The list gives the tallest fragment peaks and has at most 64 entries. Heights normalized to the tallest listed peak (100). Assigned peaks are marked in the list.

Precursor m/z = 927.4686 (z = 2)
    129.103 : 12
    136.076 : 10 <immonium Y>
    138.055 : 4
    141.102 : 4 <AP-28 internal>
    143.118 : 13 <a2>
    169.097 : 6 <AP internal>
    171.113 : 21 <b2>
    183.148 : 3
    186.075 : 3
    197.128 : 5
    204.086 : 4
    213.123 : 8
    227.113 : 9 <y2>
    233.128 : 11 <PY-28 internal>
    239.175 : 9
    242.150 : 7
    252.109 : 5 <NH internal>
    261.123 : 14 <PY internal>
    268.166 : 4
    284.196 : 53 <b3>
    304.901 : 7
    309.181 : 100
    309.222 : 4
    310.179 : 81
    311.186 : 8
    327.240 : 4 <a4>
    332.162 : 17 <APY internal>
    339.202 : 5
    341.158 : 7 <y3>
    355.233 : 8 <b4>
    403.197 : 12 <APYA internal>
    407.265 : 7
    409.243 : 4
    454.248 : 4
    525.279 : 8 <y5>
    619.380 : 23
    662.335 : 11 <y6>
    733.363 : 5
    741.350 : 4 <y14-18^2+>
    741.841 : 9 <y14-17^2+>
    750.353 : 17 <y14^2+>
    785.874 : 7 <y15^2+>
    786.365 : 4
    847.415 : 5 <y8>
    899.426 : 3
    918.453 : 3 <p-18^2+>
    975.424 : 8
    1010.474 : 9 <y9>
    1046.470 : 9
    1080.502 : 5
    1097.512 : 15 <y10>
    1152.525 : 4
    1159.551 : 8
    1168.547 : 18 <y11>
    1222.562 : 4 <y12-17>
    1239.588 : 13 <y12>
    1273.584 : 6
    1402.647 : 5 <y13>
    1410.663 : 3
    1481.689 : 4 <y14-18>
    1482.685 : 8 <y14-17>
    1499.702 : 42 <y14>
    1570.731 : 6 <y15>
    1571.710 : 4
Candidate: GIIAPYAASYNAHAINHA (very strong, 99%)
Modifications: none | Molecular formula: C84H124N24O24 | Calculated mass: 1852.9220 Da | Intensity explained: 52% | Backbone bonds with an ion: 13 of 17 | Stretches of unproven order: G1-I2, N11-A12, A14-I15, H17-A18

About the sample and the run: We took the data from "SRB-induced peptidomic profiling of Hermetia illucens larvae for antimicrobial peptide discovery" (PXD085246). The sample analysed here came from Hermetia illucens. Whole larvae collected 24 h after injection were ground in liquid nitrogen and lysed in 8 M urea with protease inhibitor, sonicated and centrifuged; peptides were collected by ultrafiltration and analysed by EASY-nLC 1200 nanoLC-MS/MS on a Q Exactive HF-X. Recorded for this sample: material: whole larvae; time: fifth-instar larvae, 24 h after challenge; treatment: untreated control; extract: 8 M urea lysate, ultrafiltration filtrate (peptides). The workflow contained no protease digestion step. MS instrument: Q Exactive HF-X | fragmentation: HCD.